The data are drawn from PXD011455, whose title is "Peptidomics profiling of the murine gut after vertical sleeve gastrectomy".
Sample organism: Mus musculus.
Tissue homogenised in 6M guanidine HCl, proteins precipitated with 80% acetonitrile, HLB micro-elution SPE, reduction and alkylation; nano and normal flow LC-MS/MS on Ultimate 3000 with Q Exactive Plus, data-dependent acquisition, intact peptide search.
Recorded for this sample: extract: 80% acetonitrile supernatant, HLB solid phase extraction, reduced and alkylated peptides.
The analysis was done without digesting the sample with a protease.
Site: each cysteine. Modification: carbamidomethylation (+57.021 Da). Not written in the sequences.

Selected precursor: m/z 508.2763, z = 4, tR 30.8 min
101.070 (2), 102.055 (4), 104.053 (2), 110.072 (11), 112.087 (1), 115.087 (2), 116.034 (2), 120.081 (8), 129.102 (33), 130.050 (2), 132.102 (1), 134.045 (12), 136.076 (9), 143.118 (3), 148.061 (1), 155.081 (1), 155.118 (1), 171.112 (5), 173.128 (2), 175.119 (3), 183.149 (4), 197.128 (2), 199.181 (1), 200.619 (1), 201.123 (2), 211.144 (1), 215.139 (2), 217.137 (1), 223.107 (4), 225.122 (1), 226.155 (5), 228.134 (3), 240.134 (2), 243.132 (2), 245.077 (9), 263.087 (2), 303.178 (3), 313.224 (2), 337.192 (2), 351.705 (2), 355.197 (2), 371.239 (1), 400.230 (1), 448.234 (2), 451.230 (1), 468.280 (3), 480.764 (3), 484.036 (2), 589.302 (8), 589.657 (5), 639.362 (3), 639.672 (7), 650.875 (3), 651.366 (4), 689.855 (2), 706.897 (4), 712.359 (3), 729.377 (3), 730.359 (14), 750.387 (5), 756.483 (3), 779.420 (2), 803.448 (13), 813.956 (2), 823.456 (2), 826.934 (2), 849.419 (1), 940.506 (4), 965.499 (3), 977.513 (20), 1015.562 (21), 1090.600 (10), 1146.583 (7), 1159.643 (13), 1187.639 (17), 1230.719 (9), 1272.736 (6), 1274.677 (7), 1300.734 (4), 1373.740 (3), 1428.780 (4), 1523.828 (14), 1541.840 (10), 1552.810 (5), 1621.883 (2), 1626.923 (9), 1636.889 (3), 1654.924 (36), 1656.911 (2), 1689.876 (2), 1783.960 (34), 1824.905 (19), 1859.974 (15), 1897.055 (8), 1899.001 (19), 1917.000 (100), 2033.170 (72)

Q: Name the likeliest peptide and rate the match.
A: IGGLHCRPAKPLPKEIED
Confidence in the match: 0.99

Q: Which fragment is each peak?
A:
mz,ion
1917.000,y17+
1654.924,b15+
1899.001,y17-H2O+
1187.639,b11+
1859.974,y16+
730.359,y6+
134.045,y1+
110.072,imm H
1090.600,b10+
1626.923,a15+
245.077,y2-H2O+
1897.055,b17+
639.672,y17+++
1272.736,a12+
226.155,int(KP)
1552.810,y13+
171.112,b2+
940.506,y8+
102.055,imm E
1300.734,b12+
183.149,int(PL-CO)
143.118,a2+
1636.889,b15-H2O+
228.134,b3+
712.359,y6-H2O+
468.280,int(LPKE)
650.875,b12++
215.139,int(EI-CO)
243.132,int(EI)
263.087,y2+
355.197,int(PKE)
116.034,y1-H2O+
1689.876,y14+
211.144,int(PL)
112.087,imm R-NH3
225.122,int(EI-H2O)

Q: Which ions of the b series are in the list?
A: b2, b3, b10, b11, b12, b15 and b17.

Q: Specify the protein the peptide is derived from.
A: UDP-glucuronosyltransferase (Ugt2b34, Q8K154), residues 280 to 297.

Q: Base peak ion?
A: The signal at m/z 1917.000 is annotated y17+: the last 17 residues (GGLHCRPAKPLPKEIED), charge 1+.